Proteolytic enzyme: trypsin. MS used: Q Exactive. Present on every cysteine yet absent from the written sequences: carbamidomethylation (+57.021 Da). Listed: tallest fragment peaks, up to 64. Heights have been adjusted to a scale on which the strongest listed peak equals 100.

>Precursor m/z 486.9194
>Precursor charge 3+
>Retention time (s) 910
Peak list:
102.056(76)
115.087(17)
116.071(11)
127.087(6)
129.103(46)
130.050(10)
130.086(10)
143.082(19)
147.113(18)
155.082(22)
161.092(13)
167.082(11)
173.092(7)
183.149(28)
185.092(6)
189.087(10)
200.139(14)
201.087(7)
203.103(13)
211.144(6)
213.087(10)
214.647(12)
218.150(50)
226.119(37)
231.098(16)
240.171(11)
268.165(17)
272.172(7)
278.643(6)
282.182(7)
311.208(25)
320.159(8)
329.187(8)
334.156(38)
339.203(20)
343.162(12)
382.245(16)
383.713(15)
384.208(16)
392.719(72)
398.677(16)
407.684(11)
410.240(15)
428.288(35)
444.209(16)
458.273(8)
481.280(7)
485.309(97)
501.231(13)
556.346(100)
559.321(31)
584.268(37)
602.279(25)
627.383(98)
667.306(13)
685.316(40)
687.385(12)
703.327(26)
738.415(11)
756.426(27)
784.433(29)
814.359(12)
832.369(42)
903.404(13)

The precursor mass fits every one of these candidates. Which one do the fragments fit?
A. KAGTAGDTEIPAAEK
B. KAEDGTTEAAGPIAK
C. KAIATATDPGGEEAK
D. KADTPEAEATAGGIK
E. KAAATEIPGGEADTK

The answer is B. Matches among the b and y ions: 2 for A, 15 for B, 6 for C, 2 for D and 2 for E.

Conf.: very high
Marked peaks: 556.346 (y6), 627.383 (y7), 485.309 (y5), 102.056 (immonium E), 218.150 (y2), 129.103 (y1-H2O), 832.369 (b8), 685.316 (b7-H2O), 584.268 (b6-H2O), 226.119 (internal AGP), 428.288 (y4), 183.149 (internal PI-CO), 756.426 (y8), 703.327 (b7), 602.279 (b6), 155.082 (internal GP), 339.203 (internal AGPI), 143.082 (internal AA), 147.113 (y1), 115.087 (internal AA-CO), 268.165 (internal GPI), 231.098 (internal TE), 444.209 (b4), 200.139 (b2), 501.231 (b5), 203.103 (internal TT), 903.404 (b9), 214.647 (y4++), 343.162 (b7-H2O++), 814.359 (b8-H2O), 738.415 (y8-H2O), 407.684 (b8-H2O++), 130.086 (y1-NH3), 213.087 (internal TE-H2O), 201.087 (internal AE), 282.182 (internal PIA), 173.092 (internal AE-CO), 127.087 (internal GP-CO), 211.144 (internal PI), 185.092 (internal TT-H2O)